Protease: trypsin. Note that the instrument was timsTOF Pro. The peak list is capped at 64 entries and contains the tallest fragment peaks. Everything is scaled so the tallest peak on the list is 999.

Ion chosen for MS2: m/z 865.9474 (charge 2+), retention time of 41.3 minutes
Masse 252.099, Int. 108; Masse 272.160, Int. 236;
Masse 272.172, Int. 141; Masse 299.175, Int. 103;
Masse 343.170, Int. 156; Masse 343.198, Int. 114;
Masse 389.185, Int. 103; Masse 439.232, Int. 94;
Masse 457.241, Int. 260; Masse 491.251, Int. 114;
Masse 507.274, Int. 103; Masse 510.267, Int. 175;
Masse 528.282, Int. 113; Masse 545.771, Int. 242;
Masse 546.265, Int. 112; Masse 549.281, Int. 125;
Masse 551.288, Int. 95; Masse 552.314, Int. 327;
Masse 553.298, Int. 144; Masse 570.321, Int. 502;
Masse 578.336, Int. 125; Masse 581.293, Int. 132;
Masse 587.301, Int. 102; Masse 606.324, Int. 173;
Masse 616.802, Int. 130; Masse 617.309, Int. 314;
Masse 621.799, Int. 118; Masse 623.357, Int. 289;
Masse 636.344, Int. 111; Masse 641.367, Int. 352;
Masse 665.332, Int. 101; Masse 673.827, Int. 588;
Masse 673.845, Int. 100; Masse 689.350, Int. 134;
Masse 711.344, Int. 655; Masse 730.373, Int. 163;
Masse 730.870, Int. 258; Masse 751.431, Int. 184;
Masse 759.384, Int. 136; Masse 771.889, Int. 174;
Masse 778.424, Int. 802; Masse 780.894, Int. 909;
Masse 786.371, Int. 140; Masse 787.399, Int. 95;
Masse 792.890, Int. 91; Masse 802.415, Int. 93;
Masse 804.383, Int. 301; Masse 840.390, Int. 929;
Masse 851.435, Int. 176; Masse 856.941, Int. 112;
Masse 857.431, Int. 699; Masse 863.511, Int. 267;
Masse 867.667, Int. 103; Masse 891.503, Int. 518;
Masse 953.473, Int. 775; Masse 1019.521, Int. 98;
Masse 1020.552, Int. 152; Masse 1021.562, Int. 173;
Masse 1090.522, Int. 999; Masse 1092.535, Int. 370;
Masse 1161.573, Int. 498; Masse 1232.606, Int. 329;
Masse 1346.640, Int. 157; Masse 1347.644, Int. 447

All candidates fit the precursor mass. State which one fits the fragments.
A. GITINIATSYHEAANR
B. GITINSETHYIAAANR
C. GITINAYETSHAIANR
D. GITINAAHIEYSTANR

D
Match counts for b and y ions: 7 for A, 9 for B, 10 for C and 19 for D.

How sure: 99%
Ion assignments:
272.160 b3
299.175 int INA
343.170 y3-NH3
545.771 y9²⁺
552.314 b6-H2O
553.298 b6-NH3
570.321 b6
581.293 y10²⁺
616.802 y11²⁺
623.357 b7-H2O
641.367 b7
673.827 y12²⁺
711.344 y6
730.373 y13²⁺
730.870 y13²⁺ M+1
771.889 y14-H2O²⁺
778.424 b8
780.894 y14²⁺
840.390 y7
856.941 precursor-H2O²⁺
857.431 precursor-NH3²⁺
863.511 a9
891.503 b9
953.473 y8
1020.552 b10
1021.562 b10 M+1
1090.522 y9
1161.573 y10
1232.606 y11
1346.640 y12